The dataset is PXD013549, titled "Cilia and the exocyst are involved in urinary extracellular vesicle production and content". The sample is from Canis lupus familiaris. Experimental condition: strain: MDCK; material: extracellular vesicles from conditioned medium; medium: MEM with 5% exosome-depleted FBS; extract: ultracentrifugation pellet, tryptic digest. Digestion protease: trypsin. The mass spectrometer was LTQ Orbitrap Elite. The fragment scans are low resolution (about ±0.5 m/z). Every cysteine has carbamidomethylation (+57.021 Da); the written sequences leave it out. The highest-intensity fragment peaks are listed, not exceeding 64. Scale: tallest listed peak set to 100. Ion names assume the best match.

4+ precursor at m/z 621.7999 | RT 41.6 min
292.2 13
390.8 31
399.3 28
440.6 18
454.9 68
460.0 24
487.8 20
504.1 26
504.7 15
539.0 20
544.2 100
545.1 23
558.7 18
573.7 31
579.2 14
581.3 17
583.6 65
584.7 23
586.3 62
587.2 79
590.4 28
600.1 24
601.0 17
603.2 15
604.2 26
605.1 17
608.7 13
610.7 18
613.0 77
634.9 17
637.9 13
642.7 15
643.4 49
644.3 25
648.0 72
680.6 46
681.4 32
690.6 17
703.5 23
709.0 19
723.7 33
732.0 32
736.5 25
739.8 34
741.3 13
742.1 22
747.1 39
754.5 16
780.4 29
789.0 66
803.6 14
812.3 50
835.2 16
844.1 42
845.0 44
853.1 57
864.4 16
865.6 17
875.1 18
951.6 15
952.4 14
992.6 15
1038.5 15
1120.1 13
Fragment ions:
mz,ion
573.7,y(5)
736.5,y(6) +Y
864.4,y(7) +Q
992.6,y(8) +Q
739.8,y(12)²⁺
789.0,y(13)²⁺ +V
853.1,y(14)²⁺ +Q
648.0,y(16)³⁺ +VH
544.2,b(4)
643.4,b(5) +V
780.4,b(6) +H
390.8,b(6)²⁺
454.9,b(7)²⁺ +Q
634.9,b(10)²⁺ +VCT
703.5,b(11)²⁺ +H
747.1,b(12)²⁺ +S
875.1,b(14)²⁺ +QQ
723.7,b(17)³⁺ +YQQ
1120.1,b(18)²⁺ +A
608.7,y(10)²⁺ or y(15)-H2O³⁺
545.1,b(4) 13C
644.3,b(5) 13C
Proposed sequence: REEEVHQVCTHSQQYQQAVK
Reliability: 99%
Next best: -
PTMs: only the fixed ones
Molecular formula: C103H162N34O36S
Neutral mass: 2483.170 Da